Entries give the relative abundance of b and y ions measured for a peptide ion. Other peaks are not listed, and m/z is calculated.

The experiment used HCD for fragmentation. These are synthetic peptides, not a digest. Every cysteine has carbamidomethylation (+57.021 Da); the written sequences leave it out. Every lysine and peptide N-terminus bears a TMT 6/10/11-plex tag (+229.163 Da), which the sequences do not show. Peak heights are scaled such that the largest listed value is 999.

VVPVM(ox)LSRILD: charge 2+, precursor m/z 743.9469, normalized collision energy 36
247.129	40	y2
329.239	999	b1
360.213	10	y3
428.307	949	b2
516.314	40	y4
525.360	20	b3
530.297	10	y9 2+
564.344	110	b8 2+
603.346	30	y5
620.886	60	b9 2+
624.428	160	b4
677.428	210	b10 2+
716.430	90	y6
771.464	70	b5
884.548	10	b6
1059.587	110	y9
1158.655	50	y10

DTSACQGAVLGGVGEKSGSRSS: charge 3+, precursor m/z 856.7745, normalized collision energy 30
345.197	999	b1
446.245	192	b2
469.267	826	y7 2+
533.277	250	b3
562.299	288	y9 2+
580.269	192	y6
604.314	500	b4
640.344	307	y11 2+
668.855	845	y12 2+
725.397	730	y13 2+
764.345	346	b5
774.931	250	y14 2+
838.960	519	y16 2+
892.403	346	b6
902.989	231	y17 2+
937.526	269	y7
949.425	307	b7
983.005	442	y18 2+
995.027	192	b16 2+
1018.523	288	y19 2+
1020.462	999	b8
1062.039	346	y20 2+
1112.563	615	y21 2+
1119.530	576	b9
1123.590	384	y9
1232.614	307	b10
1279.680	250	y11
1336.702	711	y12
1449.786	519	y13
1548.854	211	y14

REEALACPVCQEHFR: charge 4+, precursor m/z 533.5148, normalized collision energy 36
175.119	80	y1
230.127	30	y3 2+
322.187	70	y2
322.682	20	b3 2+
358.200	40	b4 2+
414.742	160	b5 2+
438.693	30	y6 2+
450.261	529	b6 2+
459.246	130	y3
530.276	999	b7 2+
536.753	20	y8 2+
578.803	70	b8 2+
588.289	120	y4
628.337	110	b9 2+
708.352	20	b10 2+
715.394	10	b4
716.347	170	y5
772.382	10	b11 2+
828.478	30	b5
836.903	10	b12 2+
876.378	500	y6
899.515	60	b6
975.447	40	y7
1059.545	30	b7
1072.499	30	y8

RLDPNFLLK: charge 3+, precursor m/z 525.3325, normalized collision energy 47
193.639	200	b1 2+
250.181	30	b2 2+
307.695	999	b3 2+
356.221	30	b4 2+
376.276	310	y1
386.271	80	b1
413.243	100	b5 2+
486.777	30	b6 2+
489.360	280	y2
499.355	30	b2
602.444	80	y3
614.382	150	b3
749.512	20	y4
825.478	50	b5
863.555	10	y5
960.608	20	y6
972.546	10	b6

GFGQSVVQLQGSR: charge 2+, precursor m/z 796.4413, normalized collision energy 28
175.119	595	y1
287.192	531	b1
319.172	308	y3
394.225	149	y7 2+
434.260	712	b2
447.231	330	y4
491.282	308	b3
560.315	340	y5
619.340	584	b4
688.374	510	y6
706.372	457	b5
805.441	999	b6
886.510	255	y8
904.509	872	b7
973.543	521	y9
1032.568	670	b8
1101.601	138	y10
1145.652	414	b9
1158.623	563	y11
1273.710	298	b10
1417.764	234	b12

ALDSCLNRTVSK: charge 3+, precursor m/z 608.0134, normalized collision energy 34
301.207	410	b1
376.276	270	y1
410.266	50	y5 2+
414.291	220	b2
463.308	689	y2
467.288	40	y6 2+
523.830	50	y7 2+
529.318	929	b3
562.376	410	y3
580.308	120	b8 2+
603.845	40	y8 2+
616.350	280	b4
630.832	50	b9 2+
647.361	999	y9 2+
663.424	519	y4
680.366	40	b10 2+
704.874	140	y10 2+
723.882	60	b11 2+
761.416	200	y11 2+
776.381	450	b5
889.465	170	b6
933.568	20	y6
1003.508	120	b7
1159.609	10	b8
1206.683	10	y8
1293.715	20	y9
1408.742	30	y10

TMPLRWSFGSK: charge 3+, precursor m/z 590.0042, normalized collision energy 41
331.218	549	b1
376.276	410	y1
414.752	160	b5 2+
462.258	999	b2
463.308	150	y2
507.791	20	b6 2+
520.329	769	y3
548.809	30	y7 2+
551.307	40	b7 2+
559.311	60	b3
653.352	50	b9 2+
653.877	220	y9 2+
667.398	400	y4
672.395	230	b4
696.868	50	b10 2+
719.397	160	y10 2+
754.430	519	y5
940.509	270	y6
1306.747	30	y9

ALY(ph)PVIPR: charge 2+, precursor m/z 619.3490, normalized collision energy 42
175.119	320	y1
272.172	999	y2
301.207	390	b1
385.256	160	y3
414.291	360	b2
484.324	10	y4
581.377	160	y5
657.321	569	b3
754.374	50	b4
824.407	30	y6
853.442	240	b5
937.491	60	y7
966.526	60	b6

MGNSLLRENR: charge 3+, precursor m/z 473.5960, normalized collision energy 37
175.119	999	y1
289.162	80	y2
344.198	90	y5 2+
361.211	90	b1
400.741	40	y6 2+
418.232	130	b2
444.257	40	y7 2+
501.278	60	y8 2+
529.789	140	y9 2+
532.275	509	b3
574.306	110	y4
619.307	769	b4
622.835	150	b9 2+
687.390	100	y5
732.391	290	b5
845.475	70	b6